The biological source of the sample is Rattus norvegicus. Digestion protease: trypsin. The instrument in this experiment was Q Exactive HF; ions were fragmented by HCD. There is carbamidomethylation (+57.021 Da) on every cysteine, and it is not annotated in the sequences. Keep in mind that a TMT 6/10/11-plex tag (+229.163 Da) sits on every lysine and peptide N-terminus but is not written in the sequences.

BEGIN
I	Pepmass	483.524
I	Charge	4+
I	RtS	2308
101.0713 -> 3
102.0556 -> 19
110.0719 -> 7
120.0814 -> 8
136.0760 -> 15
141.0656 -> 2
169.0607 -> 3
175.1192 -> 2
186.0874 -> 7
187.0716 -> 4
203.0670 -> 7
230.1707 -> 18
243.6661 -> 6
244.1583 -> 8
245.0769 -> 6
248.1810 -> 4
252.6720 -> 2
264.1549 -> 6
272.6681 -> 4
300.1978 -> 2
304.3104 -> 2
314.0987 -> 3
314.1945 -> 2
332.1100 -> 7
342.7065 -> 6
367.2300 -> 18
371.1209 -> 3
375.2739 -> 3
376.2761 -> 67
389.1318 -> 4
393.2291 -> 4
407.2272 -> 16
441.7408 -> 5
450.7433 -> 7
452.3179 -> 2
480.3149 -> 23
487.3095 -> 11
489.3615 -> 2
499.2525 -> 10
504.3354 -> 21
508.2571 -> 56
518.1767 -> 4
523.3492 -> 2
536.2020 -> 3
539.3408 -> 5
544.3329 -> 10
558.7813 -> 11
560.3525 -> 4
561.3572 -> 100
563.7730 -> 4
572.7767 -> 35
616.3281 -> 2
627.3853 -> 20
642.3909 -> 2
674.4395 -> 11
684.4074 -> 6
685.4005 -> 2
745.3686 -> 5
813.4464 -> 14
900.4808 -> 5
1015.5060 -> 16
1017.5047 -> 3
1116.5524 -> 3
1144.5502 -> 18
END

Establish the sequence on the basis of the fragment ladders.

The neutral mass of the precursor (m/z 483.524, 4+) is 1930.067 Da.

y ions, from the C-terminus, starting at water plus a proton (19.018):
y1 376.2761: +357.2583 = K(+229.16)
y2 504.3354: +128.0593 = Q
y3 561.3572: +57.0218 = G
y4 674.4395: +113.0823 = L/I
From the final y ion to the full peptide (MH+): 1256.63 = a gap, left open

b ladder from the N-terminus, baseline proton = 1.007:
b1 367.2300: +366.2227 = H with the terminal +229.16
b2 480.3149: +113.0849 = L/I
b3 627.3853: +147.0704 = F
b4 684.4074: +57.0221 = G
b5 813.4464: +129.0390 = E
b6 900.4808: +87.0344 = S
b7 1015.5060: +115.0252 = D
b8 1144.5502: +129.0442 = E

The complement of y 674.4395 lies 113.09 from b 1144.5502: L/I

The spectrum is assigned to HIFGESDELIGQK, calculated mass 1930.057 Da. These steps cannot tell L from I.

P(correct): 99%
Fragment matches: y1 at 376.2761, y2 at 504.3354, y2 2+ at 252.6720, y3 at 561.3572, y4 at 674.4395, b1 at 367.2300, b2 at 480.3149, b3 at 627.3853, b3 2+ at 314.1945, b4 at 684.4074, b4 2+ at 342.7065, b5 at 813.4464, b5 2+ at 407.2272, b6 at 900.4808, b6 2+ at 450.7433, b7 at 1015.5060, b7 2+ at 508.2571, b8 at 1144.5502, b8 2+ at 572.7767, y2-NH3 at 487.3095, y2-NH3 2+ at 244.1583, y3-NH3 at 544.3329, y3-NH3 2+ at 272.6681, b6-H2O 2+ at 441.7408, b7-H2O 2+ at 499.2525, b8-H2O 2+ at 563.7730, a2 at 452.3179, a8 at 1116.5524, int(GE-H2O) at 169.0607, int(GQ) at 186.0874, int(GE) at 187.0716, int(SD) at 203.0670, int(DE) at 245.0769, int(ESD-H2O) at 314.0987, int(ESD) at 332.1100, int(GESD) at 389.1318, immonium Q at 101.0713, immonium E at 102.0556, immonium H at 110.0719, immonium F at 120.0814, tag ion at 230.1707